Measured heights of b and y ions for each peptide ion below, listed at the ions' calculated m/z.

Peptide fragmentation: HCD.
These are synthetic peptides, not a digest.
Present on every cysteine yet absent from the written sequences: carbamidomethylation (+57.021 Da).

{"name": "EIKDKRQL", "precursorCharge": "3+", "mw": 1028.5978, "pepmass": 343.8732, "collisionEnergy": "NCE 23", "peakList": {"132.102": [10, "y1"],"272.682": [47, "y4^2"],"330.195": [17, "y5^2"],"385.730": [18, "b6^2"],"394.243": [38, "y6^2"],"416.262": [9, "y3"],"449.759": [100, "b7^2"],"486.256": [5, "b4"],"659.383": [9, "y5"]}}

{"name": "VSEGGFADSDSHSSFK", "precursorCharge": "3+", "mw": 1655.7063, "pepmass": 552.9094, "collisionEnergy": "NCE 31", "peakList": {"147.113": [25, "y1"],"187.108": [56, "b2"],"294.181": [9, "y2"],"346.672": [6, "y6^2"],"381.213": [14, "y3"],"447.701": [17, "y8^2"],"468.245": [28, "y4"],"505.215": [25, "y9^2"],"540.733": [50, "y10^2"],"605.304": [13, "y5"],"614.267": [30, "y11^2"],"642.778": [29, "y12^2"],"671.289": [100, "y13^2"],"692.336": [28, "y6"],"735.810": [36, "y14^2"],"779.326": [64, "y15^2"],"807.363": [17, "y7"],"894.395": [38, "y8"],"1009.422": [55, "y9"],"1080.459": [54, "y10"],"1227.528": [6, "y11"],"1284.549": [4, "y12"],"1341.571": [10, "y13"]}}

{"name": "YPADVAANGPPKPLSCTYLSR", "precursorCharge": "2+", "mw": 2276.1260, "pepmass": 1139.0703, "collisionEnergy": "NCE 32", "peakList": {"175.119": [12, "y1"],"261.123": [10, "b2"],"262.151": [12, "y2"],"332.160": [7, "b3"],"375.235": [6, "y3"],"447.187": [30, "b4"],"538.298": [6, "y4"],"546.256": [17, "b5"],"612.824": [1, "y10^2"],"617.293": [16, "b6"],"639.346": [8, "y5"],"661.350": [3, "y11^2"],"688.330": [12, "b7"],"709.877": [27, "y12^2"],"738.387": [10, "y13^2"],"795.409": [19, "y14^2"],"799.377": [8, "y6"],"802.373": [12, "b8"],"830.927": [19, "y15^2"],"859.394": [11, "b9"],"866.446": [20, "y16^2"],"886.409": [16, "y7"],"915.980": [29, "y17^2"],"956.447": [3, "b10"],"973.494": [14, "y18^2"],"999.493": [4, "y8"],"1009.012": [5, "y19^2"],"1053.500": [1, "b11"],"1057.539": [21, "y20^2"],"1096.546": [100, "y9"],"1181.595": [7, "b12"],"1224.641": [4, "y10"],"1278.648": [1, "b13"],"1321.693": [18, "y11"],"1391.732": [2, "b14"],"1418.746": [55, "y12"],"1475.767": [48, "y13"],"1589.810": [28, "y14"],"1638.794": [1, "b16"],"1660.848": [21, "y15"],"1731.885": [17, "y16"],"1739.842": [1, "b17"],"1830.953": [1, "y17"],"1945.980": [2, "y18"]}}

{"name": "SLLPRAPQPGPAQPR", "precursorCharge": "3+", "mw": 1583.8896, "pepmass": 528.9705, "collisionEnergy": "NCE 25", "peakList": {"201.123": [27, "b2"],"272.172": [1, "y2"],"284.664": [4, "y5^2"],"314.207": [9, "b3"],"361.701": [22, "y7^2"],"368.229": [1, "b7^2"],"400.230": [1, "y3"],"432.259": [3, "b8^2"],"471.267": [1, "y4"],"474.257": [1, "y9^2"],"480.785": [1, "b9^2"],"509.296": [1, "b10^2"],"568.320": [10, "y5"],"587.826": [1, "y11^2"],"625.342": [4, "y6"],"636.352": [100, "y12^2"],"638.398": [1, "b6"],"692.894": [35, "y13^2"],"722.394": [26, "y7"],"863.510": [12, "b8"],"1017.584": [1, "b10"]}}

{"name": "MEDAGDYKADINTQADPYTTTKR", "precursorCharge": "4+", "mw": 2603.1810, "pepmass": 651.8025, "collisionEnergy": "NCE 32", "peakList": {"175.119": [9, "y1"],"253.158": [1, "y4^2"],"261.090": [34, "b2"],"303.214": [2, "y2"],"303.682": [3, "y5^2"],"376.117": [22, "b3"],"385.214": [3, "y6^2"],"404.262": [4, "y3"],"433.740": [79, "y7^2"],"447.154": [4, "b4"],"491.254": [9, "y8^2"],"505.309": [13, "y4"],"526.772": [7, "y9^2"],"548.716": [3, "b10^2"],"590.801": [3, "y10^2"],"606.357": [37, "y5"],"619.203": [3, "b6"],"641.325": [8, "y11^2"],"662.280": [3, "b12^2"],"662.669": [3, "y17^3"],"698.347": [4, "y12^2"],"712.804": [1, "b13^2"],"720.019": [3, "y19^3"],"743.698": [4, "y20^3"],"754.889": [2, "y13^2"],"769.420": [18, "y6"],"782.040": [9, "y21^3"],"812.402": [3, "y14^2"],"825.054": [5, "y22^3"],"847.921": [7, "y15^2"],"866.473": [100, "y7"],"911.968": [4, "y16^2"],"981.500": [24, "y8"],"993.500": [2, "y17^2"],"1052.537": [29, "y9"],"1079.524": [3, "y19^2"],"1096.425": [5, "b10"],"1115.043": [2, "y20^2"],"1180.596": [6, "y10"],"1209.509": [4, "b11"],"1281.643": [3, "y11"],"1323.552": [1, "b12"],"1424.600": [1, "b13"]}}

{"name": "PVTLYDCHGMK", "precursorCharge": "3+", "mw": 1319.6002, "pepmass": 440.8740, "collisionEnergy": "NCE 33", "peakList": {"147.113": [81, "y1"],"197.128": [57, "b2"],"236.620": [7, "y4^2"],"278.153": [12, "y2"],"298.176": [26, "b3"],"316.636": [23, "y5^2"],"335.175": [29, "y3"],"411.260": [9, "b4"],"455.681": [34, "y7^2"],"472.234": [26, "y4"],"512.223": [21, "y8^2"],"522.234": [7, "b9^2"],"562.747": [16, "y9^2"],"632.264": [37, "y5"],"747.291": [58, "y6"],"910.355": [100, "y7"],"1023.439": [23, "y8"],"1124.486": [8, "y9"]}}

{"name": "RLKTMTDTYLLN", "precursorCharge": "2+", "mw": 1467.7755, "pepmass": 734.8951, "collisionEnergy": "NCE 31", "peakList": {"133.061": [58, "y1"],"246.145": [85, "y2"],"270.192": [11, "b2"],"359.229": [11, "y3"],"366.215": [3, "b6^2"],"398.287": [10, "b3"],"423.729": [13, "b7^2"],"474.253": [15, "b8^2"],"499.335": [7, "b4"],"522.292": [14, "y4"],"555.784": [99, "b9^2"],"612.326": [99, "b10^2"],"630.376": [12, "b5"],"668.868": [25, "b11^2"],"731.423": [12, "b6"],"846.450": [42, "b7"],"947.498": [18, "b8"],"1110.561": [54, "b9"],"1223.645": [100, "b10"],"1336.729": [10, "b11"]}}

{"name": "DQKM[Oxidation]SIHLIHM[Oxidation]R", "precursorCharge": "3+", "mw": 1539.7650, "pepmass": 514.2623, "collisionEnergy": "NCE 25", "peakList": {"175.119": [6, "y1"],"230.110": [3, "y3^2"],"244.093": [30, "b2"],"286.652": [4, "y4^2"],"322.154": [4, "y2"],"343.194": [12, "y5^2"],"360.173": [1, "b6^2"],"372.188": [3, "b3"],"411.724": [27, "y6^2"],"428.703": [45, "b7^2"],"459.213": [27, "y3"],"468.266": [2, "y7^2"],"485.245": [36, "b8^2"],"511.782": [21, "y8^2"],"519.223": [2, "b4"],"541.787": [11, "b9^2"],"572.297": [41, "y4"],"585.300": [52, "y9^2"],"606.255": [2, "b5"],"610.316": [4, "b10^2"],"649.347": [100, "y10^2"],"683.834": [3, "b11^2"],"685.381": [28, "y5"],"713.376": [2, "y11^2"],"719.339": [6, "b6"],"822.440": [6, "y6"],"856.398": [4, "b7"],"1022.556": [1, "y8"]}}

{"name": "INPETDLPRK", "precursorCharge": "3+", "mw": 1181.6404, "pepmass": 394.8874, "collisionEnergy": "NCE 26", "peakList": {"147.113": [1, "y1"],"200.637": [1, "y3^2"],"228.134": [17, "b2"],"257.179": [8, "y4^2"],"303.214": [1, "y2"],"314.692": [1, "y5^2"],"365.216": [4, "y6^2"],"400.267": [14, "y3"],"429.738": [3, "y7^2"],"454.230": [1, "b4"],"478.264": [100, "y8^2"],"513.351": [13, "y4"],"535.285": [15, "y9^2"],"628.378": [8, "y5"],"670.304": [1, "b6"],"729.425": [32, "y6"],"858.468": [14, "y7"],"955.521": [1, "y8"]}}

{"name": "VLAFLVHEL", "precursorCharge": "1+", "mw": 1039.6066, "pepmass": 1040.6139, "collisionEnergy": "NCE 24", "peakList": {"398.203": [78, "y3"],"497.272": [26, "y4"],"544.349": [18, "b5"],"610.356": [14, "y5"],"643.418": [32, "b6"],"780.477": [61, "b7"],"909.519": [100, "b8"]}}

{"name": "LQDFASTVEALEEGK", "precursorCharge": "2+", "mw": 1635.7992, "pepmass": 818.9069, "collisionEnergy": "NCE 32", "peakList": {"147.113": [3, "y1"],"204.134": [21, "y2"],"242.150": [76, "b2"],"333.177": [23, "y3"],"357.177": [75, "b3"],"462.219": [35, "y4"],"504.245": [4, "b4"],"575.304": [35, "y5"],"646.341": [40, "y6"],"662.314": [2, "b6"],"775.383": [47, "y7"],"874.452": [31, "y8"],"975.499": [39, "y9"],"991.473": [2, "b9"],"1062.510": [94, "b10"],"1062.531": [94, "y10"],"1133.568": [62, "y11"],"1280.637": [36, "y12"],"1395.664": [100, "y13"]}}

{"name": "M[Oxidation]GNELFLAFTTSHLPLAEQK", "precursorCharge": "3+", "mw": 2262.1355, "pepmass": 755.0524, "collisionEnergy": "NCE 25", "peakList": {"147.113": [3, "y1"],"205.064": [31, "b2"],"275.171": [10, "y2"],"319.107": [18, "b3"],"404.214": [2, "y3"],"448.150": [25, "b4"],"475.251": [3, "y4"],"561.234": [15, "b5"],"562.309": [3, "y10^2"],"612.833": [10, "y11^2"],"685.388": [28, "y6"],"686.367": [33, "y12^2"],"708.302": [3, "b6"],"721.886": [54, "y13^2"],"733.343": [8, "b13^2"],"778.428": [54, "y14^2"],"789.885": [3, "b14^2"],"798.472": [10, "y7"],"821.386": [3, "b7"],"851.962": [100, "y15^2"],"892.423": [3, "b8"],"908.504": [77, "y16^2"],"935.531": [7, "y8"],"973.025": [41, "y17^2"],"1022.563": [8, "y9"],"1030.047": [26, "y18^2"],"1058.557": [27, "y19^2"],"1224.658": [7, "y11"],"1371.727": [3, "y12"]}}